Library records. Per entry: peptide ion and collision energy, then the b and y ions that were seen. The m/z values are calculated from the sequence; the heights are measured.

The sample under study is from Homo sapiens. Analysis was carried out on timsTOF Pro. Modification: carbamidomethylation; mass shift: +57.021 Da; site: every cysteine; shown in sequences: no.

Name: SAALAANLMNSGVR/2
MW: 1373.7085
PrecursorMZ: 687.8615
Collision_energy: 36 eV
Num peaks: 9
414.235 92 b5
485.272 31 b6
532.284 53 y5
663.324 60 y6
776.408 30 y7
890.451 100 y8
961.488 29 y9
1032.526 63 y10
1145.609 27 y11

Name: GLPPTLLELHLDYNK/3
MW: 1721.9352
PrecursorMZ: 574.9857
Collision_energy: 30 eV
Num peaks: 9
395.198 70 y6++
424.219 68 y3
451.740 100 y7++
539.246 72 y4
652.330 55 y5
679.869 94 y11++
776.922 95 y13++
789.389 24 y6
1144.600 72 y9

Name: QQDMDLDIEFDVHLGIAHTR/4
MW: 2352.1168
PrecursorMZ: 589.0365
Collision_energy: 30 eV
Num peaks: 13
452.759 78 y8++
484.263 49 y4
559.807 100 y10++
597.347 39 y5
618.219 53 b5
633.341 85 y11++
654.368 66 y6
697.862 90 y12++
731.303 21 b6
767.452 97 y7
846.330 48 b7
904.511 52 y8
1118.607 47 y10